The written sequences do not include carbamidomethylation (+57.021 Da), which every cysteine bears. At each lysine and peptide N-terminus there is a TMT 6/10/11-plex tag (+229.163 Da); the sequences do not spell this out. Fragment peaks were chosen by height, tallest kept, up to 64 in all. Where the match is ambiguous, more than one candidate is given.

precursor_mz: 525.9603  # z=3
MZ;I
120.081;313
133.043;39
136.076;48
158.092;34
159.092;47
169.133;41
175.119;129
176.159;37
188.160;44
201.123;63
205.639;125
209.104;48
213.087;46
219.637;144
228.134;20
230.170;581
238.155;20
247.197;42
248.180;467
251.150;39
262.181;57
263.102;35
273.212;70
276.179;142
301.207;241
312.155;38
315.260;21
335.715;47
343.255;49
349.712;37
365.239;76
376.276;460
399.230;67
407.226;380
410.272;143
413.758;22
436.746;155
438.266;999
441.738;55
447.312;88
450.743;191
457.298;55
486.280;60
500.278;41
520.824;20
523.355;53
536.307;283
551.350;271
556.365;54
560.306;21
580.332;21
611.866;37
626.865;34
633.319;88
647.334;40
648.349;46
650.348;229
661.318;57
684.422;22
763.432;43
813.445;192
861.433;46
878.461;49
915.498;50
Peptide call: AHLFDLNCK
Conf.: 0.99
Mods: only the fixed ones
Monoisotopic mass: 1574.8645 Da
Precursor error: -3.4 ppm
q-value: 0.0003
Measured neutral mass: 1574.859 Da
Annotated peaks: b2 = 438.266, intact tag = 230.170, y1 = 376.276, b5²⁺ = 407.226, imm(F) = 120.081, y2 = 536.307, b3 = 551.350, b1 = 301.207, y3 = 650.348, b5 = 813.445, b2²⁺ = 219.637, a2 = 410.272, b3²⁺ = 276.179, y3-NH3 = 633.319, a1 = 273.212, a3 = 523.355, y5 = 878.461, y5-NH3 = 861.433, y4 = 763.432, internal HL = 251.150, imm(C(cam)) = 133.043, b4²⁺ = 349.712, internal FD = 263.102, internal LN = 228.134

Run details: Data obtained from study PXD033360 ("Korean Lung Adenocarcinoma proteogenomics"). The biological material was derived from Homo sapiens. Experimental condition: material: lung tissue; clinical group: never-smoker lung adenocarcinoma without EGFR or ALK alteration; extract: tryptic peptides, high-pH reversed-phase fraction, global proteome; fraction: 19. Protease for the digest: trypsin. The spectra come from Q Exactive, and fragmentation was by HCD.